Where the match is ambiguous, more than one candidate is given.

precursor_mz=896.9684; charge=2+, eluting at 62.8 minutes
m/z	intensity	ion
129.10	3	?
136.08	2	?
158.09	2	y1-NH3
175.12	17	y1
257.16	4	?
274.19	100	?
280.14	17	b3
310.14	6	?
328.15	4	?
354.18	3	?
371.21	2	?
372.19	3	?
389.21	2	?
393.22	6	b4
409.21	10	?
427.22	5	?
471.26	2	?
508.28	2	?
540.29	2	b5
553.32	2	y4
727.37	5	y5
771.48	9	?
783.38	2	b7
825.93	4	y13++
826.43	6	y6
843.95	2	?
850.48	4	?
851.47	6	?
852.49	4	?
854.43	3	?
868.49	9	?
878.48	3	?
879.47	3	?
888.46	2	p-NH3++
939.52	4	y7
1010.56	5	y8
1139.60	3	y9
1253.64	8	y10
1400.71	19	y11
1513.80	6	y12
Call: AAHIFNEALVC[+71.0371]HQIR
Probability correct: 99%
PTMs: propionamide on C11 | Molecular formula: C79H125N25O21S | Monoisotopic mass: 1791.9203 Da | Error: +1.1 ppm | Matched intensity: 37% | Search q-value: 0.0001 | Protein: Unconventional myosin-Ib (MYO1B, O43795)

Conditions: Source species: Homo sapiens. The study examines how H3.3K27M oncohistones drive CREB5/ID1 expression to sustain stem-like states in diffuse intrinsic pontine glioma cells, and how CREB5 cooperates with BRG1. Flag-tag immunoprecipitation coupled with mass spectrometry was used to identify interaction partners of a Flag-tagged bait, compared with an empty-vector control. Experimental condition: material: anti-Flag immunoprecipitate from whole-cell lysate; extract: Flag affinity pull-down, SDS-PAGE gel bands. Cleaved with trypsin. The mass spectrometer used was Q Exactive HF, with HCD as the fragmentation method.